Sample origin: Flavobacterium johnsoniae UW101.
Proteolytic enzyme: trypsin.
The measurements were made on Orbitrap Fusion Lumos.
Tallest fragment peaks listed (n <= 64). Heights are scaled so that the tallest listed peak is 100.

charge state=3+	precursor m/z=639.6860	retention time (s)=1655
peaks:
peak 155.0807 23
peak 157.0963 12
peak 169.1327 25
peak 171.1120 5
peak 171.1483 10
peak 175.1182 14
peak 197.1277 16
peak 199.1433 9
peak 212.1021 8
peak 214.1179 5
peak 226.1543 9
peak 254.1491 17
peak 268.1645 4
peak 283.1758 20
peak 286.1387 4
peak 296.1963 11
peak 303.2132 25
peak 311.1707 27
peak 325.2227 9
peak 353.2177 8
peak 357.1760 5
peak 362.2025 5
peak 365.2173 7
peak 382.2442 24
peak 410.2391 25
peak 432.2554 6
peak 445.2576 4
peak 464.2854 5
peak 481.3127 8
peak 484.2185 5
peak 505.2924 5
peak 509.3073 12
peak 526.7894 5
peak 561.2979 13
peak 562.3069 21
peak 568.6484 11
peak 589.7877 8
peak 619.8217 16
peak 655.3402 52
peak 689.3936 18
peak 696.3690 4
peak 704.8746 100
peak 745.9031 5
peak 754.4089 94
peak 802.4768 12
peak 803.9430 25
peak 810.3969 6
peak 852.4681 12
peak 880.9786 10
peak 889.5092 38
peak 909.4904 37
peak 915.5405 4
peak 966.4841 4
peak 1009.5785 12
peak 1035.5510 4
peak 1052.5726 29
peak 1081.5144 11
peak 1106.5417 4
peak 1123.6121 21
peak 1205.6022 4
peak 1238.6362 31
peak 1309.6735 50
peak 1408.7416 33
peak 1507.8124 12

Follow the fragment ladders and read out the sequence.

The neutral mass is 1916.036 Da for the 3+ precursor at m/z 639.6860.

y series, C-terminal residue first, counted from water plus a proton (19.018):
y1 175.1182: +156.1004 = R
y2 303.2132: +128.0950 = K
y3 432.2554: +129.0422 = E
y4 561.2979: +129.0425 = E
y5 689.3936: +128.0957 = K
y6 802.4768: +113.0832 = L/I
y7 889.5092: +87.0324 = S
y8 1052.5726: +163.0634 = Y
y9 1123.6121: +71.0395 = A
y10 1238.6362: +115.0241 = D
y11 1309.6735: +71.0373 = A
y12 1408.7416: +99.0681 = V
y13 1507.8124: +99.0708 = V
What remains between the final y ion and the whole peptide (MH+)? 409.23 = an unresolved gap

b ladder, starting at 1.007 for a proton, read from the N-terminus:
b ion 157.0963: +156.0890 = a gap that could be R, or G + V
b ion 214.1179: +57.0216 = G
b ion 311.1707: +97.0528 = P
b ion 410.2391: +99.0684 = V
b ion 509.3073: +99.0682 = V

Reading, N- to C-terminus: <gap 156.0890>GPVVVADAYSLKEEKR (unresolved stretches are given as masses). L stands for leucine or isoleucine, which have the same mass.

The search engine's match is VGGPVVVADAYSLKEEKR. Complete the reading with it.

The gap of 156.0890 is VG, calculated 156.090.
The peptide's calculated mass is 1916.037 Da.

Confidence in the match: confident, 99%
Labelled peaks:
ion	m/z
int(GP)	155.0807
b2	157.0963
int(PV-CO)	169.1327
int(VA)	171.1120
int(VV-CO)	171.1483
y1	175.1182
int(PV)	197.1277
int(VV)	199.1433
int(GGP)	212.1021
b3	214.1179
int(GPV)	254.1491
a4	283.1758
int(VAD)	286.1387
int(PVV)	296.1963
y2	303.2132
b4	311.1707
int(GPVV)	353.2177
int(VADA)	357.1760
a5	382.2442
b5	410.2391
y3	432.2554
y7^2	445.2576
a6	481.3127
b6	509.3073
y8^2	526.7894
y4	561.2979
y9^2	562.3069
y15^3	568.6484
y10^2	619.8217
y11^2	655.3402
y5	689.3936
y12^2	704.8746
y13^2	754.4089
y6	802.4768
y14^2	803.9430
y15^2	852.4681
y16^2	880.9786
y7	889.5092
y17^2	909.4904
y8-NH3	1035.5510
y8	1052.5726
y9	1123.6121
y10	1238.6362
y11	1309.6735
y12	1408.7416
y13	1507.8124